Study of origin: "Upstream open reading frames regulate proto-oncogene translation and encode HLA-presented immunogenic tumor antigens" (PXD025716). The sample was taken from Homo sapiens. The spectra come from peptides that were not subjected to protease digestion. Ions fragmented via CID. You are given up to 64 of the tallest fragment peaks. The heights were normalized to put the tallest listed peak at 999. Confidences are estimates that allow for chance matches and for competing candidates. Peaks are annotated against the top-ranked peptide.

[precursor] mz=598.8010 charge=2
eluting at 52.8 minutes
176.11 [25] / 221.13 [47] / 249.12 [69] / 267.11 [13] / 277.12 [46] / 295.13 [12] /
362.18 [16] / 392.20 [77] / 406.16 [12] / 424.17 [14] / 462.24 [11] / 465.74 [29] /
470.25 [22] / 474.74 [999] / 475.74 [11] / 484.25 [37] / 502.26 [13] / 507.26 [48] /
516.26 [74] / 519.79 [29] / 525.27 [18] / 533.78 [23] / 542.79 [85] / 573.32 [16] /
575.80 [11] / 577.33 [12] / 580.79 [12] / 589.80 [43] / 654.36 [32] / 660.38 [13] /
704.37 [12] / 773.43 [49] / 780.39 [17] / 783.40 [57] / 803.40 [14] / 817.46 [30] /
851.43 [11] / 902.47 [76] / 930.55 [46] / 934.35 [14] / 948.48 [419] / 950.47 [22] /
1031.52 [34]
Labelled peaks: [(295.13, "y2"), (424.17, "y3"), (780.39, "y6"), (851.43, "y7"), (948.48, "y8"), (474.74, "y8++"), (525.27, "y9++"), (249.12, "b2"), (573.32, "b5"), (773.43, "b7"), (902.47, "b8"), (1031.52, "b9"), (516.26, "b9++"), (277.12, "y2-H2O"), (406.16, "y3-H2O"), (465.74, "y8-H2O++"), (507.26, "b9-H2O++"), (221.13, "a2"), (589.80, "p-H2O++"), (654.36, "internal PARSLE")]
Best candidate: FTPARSLEEF
Conf.: 99%
Other candidates: none in contention
Backbone bonds with an ion: 8 of 9 | From protein: Mitogen-activated protein kinase 14 (MAPK14, Q16539) | Residues: 90-99 | Species: Homo sapiens | Measured neutral mass: 1195.587 Da